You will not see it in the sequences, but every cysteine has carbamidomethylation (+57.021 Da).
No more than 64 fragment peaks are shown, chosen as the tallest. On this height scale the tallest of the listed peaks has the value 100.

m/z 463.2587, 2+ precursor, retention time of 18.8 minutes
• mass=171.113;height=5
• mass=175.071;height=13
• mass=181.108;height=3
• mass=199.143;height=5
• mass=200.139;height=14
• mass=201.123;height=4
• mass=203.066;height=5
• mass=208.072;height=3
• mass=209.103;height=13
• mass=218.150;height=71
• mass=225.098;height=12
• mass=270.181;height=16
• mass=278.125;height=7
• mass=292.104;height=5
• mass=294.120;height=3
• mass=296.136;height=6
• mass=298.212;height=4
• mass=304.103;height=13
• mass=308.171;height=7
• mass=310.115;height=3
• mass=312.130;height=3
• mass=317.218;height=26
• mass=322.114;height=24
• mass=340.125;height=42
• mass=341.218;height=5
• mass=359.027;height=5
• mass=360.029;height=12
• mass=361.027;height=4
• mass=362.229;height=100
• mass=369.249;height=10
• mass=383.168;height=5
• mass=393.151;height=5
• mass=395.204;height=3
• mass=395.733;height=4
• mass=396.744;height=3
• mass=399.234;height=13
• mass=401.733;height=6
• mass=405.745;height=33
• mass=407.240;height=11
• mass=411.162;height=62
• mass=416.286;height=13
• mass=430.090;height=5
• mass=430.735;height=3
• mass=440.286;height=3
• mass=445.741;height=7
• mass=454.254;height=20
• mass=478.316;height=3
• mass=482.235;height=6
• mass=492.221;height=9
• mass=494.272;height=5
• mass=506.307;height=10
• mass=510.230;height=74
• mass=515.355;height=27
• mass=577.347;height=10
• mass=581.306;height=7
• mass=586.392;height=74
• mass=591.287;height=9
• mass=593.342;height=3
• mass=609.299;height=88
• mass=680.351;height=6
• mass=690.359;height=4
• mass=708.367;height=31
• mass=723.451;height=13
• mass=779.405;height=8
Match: DSHAVVVAK
Probability: 99%
Modified residues: none | Calculated mass: 924.5029 Da | Backbone bonds with an ion: 8 of 8 | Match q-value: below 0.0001 | Source protein: DNA-directed RNA polymerase subunit beta (rpoB, O67762) | Neutral mass: 924.503 Da | Order taken from the database: none
Assigned peaks: 171.113 int(AV); 175.071 a2; 181.108 int(HA-CO); 199.143 int(VV); 200.139 y2-H2O; 201.123 y2-NH3; 203.066 b2; 209.103 int(HA); 218.150 y2; 225.098 int(SH); 270.181 int(AVV); 278.125 int(SHA-H2O); 296.136 int(SHA); 298.212 int(VVV); 308.171 int(HAV); 312.130 a3; 317.218 y3; 322.114 b3-H2O; 340.125 b3; 362.229 y7^2+; 369.249 int(AVVV); 383.168 a4; 393.151 b4-H2O; 395.204 int(SHAV); 396.744 y8-H2O^2+; 405.745 y8^2+; 407.240 int(HAVV); 411.162 b4; 416.286 y4; 454.254 precursor-H2O^2+; 482.235 a5; 492.221 b5-H2O; 510.230 b5; 515.355 y5; 581.306 a6; 586.392 y6; 591.287 b6-H2O; 609.299 b6; 690.359 b7-H2O; 708.367 b7; 723.451 y7; 779.405 b8

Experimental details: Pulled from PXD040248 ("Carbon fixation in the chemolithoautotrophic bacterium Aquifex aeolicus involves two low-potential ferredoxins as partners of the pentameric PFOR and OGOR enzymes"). The biological material was derived from Aquifex aeolicus. Sample conditions: strain: VF5; material: cells; medium: SME mineral medium with thiosulfate under H2/CO2; time: late exponential phase; extract: total protein extract (5% SDS), S-Trap digestion. Enzyme used for proteolysis: trypsin. Fragmentation by HCD; spectra measured on Q Exactive.